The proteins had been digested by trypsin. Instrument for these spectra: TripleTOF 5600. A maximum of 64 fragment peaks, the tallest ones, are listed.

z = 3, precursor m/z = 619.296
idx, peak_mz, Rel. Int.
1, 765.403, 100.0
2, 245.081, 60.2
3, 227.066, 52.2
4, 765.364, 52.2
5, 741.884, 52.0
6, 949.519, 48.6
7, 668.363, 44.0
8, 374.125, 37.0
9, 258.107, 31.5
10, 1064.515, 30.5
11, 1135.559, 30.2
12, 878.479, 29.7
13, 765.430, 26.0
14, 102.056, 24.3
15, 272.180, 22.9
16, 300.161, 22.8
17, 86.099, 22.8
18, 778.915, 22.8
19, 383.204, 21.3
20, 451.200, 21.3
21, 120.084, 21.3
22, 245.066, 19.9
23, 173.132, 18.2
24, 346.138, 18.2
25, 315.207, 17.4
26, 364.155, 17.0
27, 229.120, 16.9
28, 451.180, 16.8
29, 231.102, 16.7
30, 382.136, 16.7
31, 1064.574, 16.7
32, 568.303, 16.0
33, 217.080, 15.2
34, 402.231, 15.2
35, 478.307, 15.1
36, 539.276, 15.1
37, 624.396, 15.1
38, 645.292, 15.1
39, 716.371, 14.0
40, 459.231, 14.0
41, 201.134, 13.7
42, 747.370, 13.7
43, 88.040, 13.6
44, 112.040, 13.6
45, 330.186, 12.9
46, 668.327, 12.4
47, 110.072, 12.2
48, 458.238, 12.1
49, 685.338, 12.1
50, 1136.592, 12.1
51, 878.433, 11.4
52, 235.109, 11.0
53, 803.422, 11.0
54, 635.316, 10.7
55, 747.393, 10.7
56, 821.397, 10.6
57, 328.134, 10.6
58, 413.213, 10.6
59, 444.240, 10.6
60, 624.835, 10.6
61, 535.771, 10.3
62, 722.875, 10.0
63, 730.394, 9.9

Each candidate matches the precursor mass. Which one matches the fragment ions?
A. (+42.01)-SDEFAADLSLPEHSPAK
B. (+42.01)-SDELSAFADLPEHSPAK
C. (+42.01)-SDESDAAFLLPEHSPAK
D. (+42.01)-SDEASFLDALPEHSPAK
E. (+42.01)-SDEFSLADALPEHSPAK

Choose E, (+42.01)-SDEFSLADALPEHSPAK. Compare the matched b and y ions: 9 for A, 10 for B, 9 for C, 10 for D and 12 for E.

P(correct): 0.99
Peaks accounted for: 86.099: imm L/I, 88.040: imm D, 102.056: a1, 110.072: imm H, 120.084: imm F, 217.080: a2, 227.066: b2-18, 235.109: int(FS), 245.081: b2, 315.207: y3, 364.155: int(EFS), 374.125: b3, 383.204: y7^2+, 402.231: y4, 451.200: int(PEHS), 568.303: y11^2+, 624.835: y12^2+, 668.327: y6, 668.363: y13^2+, 741.884: y14^2+, 747.370: y7-18, 765.403: y7, 878.479: y8, 949.519: y9, 1135.559: y11